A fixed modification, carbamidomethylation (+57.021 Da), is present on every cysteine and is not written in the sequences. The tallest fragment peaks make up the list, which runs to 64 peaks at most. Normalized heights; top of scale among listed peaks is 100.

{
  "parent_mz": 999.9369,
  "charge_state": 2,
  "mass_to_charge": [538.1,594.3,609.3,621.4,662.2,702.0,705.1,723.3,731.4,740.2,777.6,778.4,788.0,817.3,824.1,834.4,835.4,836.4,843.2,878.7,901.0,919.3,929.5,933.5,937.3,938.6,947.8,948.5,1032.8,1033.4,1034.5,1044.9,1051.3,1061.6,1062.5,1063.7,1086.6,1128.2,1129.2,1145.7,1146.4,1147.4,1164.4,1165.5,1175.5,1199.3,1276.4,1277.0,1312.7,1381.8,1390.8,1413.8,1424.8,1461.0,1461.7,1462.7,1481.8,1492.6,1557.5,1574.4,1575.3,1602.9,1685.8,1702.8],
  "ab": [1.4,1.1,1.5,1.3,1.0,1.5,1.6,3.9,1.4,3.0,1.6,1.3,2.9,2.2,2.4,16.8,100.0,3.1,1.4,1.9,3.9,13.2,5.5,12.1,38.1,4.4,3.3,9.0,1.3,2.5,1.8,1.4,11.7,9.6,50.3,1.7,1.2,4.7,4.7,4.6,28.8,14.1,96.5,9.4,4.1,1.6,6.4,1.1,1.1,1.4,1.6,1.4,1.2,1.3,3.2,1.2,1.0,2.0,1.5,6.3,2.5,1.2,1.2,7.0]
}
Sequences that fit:
1. MMDESETINIPEALQYD	99%
Monoisotopic mass: 1997.8598 Da | Error: -0.3 ppm | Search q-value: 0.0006 | Protein's organism: Bacillus subtilis | Observed mass: 1997.859 Da | Peptide ends: one end was not made by the enzyme | Order not shown by the fragments: M1-E6, P11-A13, L14-Q15, Y16-D17
Peak annotations: 723.3 b6 | 817.3 y7-H2O | 824.1 b7 | 835.4 y7 | 836.4 y7 13C | 919.3 b8-H2O | 937.3 b8 | 948.5 y8 | 1033.4 b9-H2O | 1051.3 b9 | 1062.5 y9 | 1146.4 b10-H2O | 1164.4 b10 | 1165.5 b10 13C | 1175.5 y10 | 1461.7 b13 | 1462.7 b13 13C | 1702.8 b15

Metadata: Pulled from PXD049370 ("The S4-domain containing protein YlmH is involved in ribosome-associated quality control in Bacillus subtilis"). Sample source (organism): Bacillus subtilis subsp. subtilis str. 168. Recorded for this sample: strain: 168; material: cells; medium: LB; extract: anti-FLAG affinity pull-down, in-gel tryptic digest. Proteins were cut into peptides with trypsin. Instrument used: Q Exactive Plus. Fragment m/z values are accurate only to about 0.5.